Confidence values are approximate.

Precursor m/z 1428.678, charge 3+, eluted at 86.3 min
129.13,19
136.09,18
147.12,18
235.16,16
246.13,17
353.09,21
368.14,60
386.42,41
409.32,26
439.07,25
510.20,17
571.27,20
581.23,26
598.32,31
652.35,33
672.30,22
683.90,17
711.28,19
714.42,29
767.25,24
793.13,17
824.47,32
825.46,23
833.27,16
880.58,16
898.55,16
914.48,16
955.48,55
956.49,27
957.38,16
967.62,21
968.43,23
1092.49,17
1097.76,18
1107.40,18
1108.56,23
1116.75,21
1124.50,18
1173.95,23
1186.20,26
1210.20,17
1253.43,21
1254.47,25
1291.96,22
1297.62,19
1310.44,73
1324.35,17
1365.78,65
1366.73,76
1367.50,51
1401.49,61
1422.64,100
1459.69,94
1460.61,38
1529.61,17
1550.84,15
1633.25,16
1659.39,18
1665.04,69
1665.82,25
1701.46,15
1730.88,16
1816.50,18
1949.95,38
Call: KGVTPDIVM(+15.99)PTGNEETETGEKFEDNALPWDSIDAATYVK
Conf.: 90%
Molecular formula: C187H287N45O68S
Calculated mass: 4283.0104 Da
Share of listed intensity explained: 36%
Cleavages seen: 14 of 38
Fragment assignments:
ion	m/z
y1-H2O	129.13
imm. Y	136.09
y1	147.12
y2	246.13
b4-H2O	368.14
b4	386.42
y3	409.32
y4	510.20
y5 or b6-NH3	581.23
b6	598.32
y6	652.35
b7	711.28
y7	767.25
b15++ or b22+++	793.13
y22+++	824.47
y8	880.58
y9	967.62
y19++	1092.49
y12	1365.78
precursor-H2O+++	1422.64
b30++	1659.39
y35++	1949.95

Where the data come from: The peptides come from proteins digested with trypsin. Note that the data were acquired on Orbitrap Fusion with HCD fragmentation. Expect fragment mass errors of up to 0.5 m/z.